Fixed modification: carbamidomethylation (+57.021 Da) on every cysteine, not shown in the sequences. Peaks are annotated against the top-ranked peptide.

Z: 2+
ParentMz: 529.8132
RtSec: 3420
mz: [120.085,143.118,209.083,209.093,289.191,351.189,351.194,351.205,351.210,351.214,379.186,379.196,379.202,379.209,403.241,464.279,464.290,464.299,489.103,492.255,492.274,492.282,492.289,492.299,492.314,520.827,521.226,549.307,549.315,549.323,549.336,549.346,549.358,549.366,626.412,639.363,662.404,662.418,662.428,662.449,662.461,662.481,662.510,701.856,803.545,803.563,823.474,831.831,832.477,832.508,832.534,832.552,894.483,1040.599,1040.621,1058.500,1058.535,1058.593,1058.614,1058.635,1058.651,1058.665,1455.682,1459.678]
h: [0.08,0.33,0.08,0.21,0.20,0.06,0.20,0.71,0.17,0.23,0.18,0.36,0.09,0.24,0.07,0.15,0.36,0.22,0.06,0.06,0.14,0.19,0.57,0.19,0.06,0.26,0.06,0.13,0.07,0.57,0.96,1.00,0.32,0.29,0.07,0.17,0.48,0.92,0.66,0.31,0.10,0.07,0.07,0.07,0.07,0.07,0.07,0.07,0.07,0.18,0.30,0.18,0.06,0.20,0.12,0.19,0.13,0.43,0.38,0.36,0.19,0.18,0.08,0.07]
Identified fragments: 289.191 (y3 +AAK) | 549.336 (y5 +FL) | 662.428 (y6 +I) | 832.534 (y8 +GL) | 209.093 (b2-H2O) | 379.196 (b4-H2O) | 492.282 (b5-H2O) | 823.474 (b8-H2O)
Interpretation: EPGLIFLAAK
Certainty: 0.90
Not ruled out: -
Calculated mass: 1057.6172 Da
Cleavages seen: 4 of 9
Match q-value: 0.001
Precursor neutral mass: 1057.612 Da
Stretches of unproven order: E1-P2, G3-L4, F6-L7, A8-K10

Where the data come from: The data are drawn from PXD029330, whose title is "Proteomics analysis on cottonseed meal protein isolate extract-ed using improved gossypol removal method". Biological source: Gossypium hirsutum. Sample details: material: cottonseed meal protein isolate; treatment: gossypol removal (phosphoric acid in ethanol). Cleavage enzyme: trypsin. Instrument = TripleTOF 6600.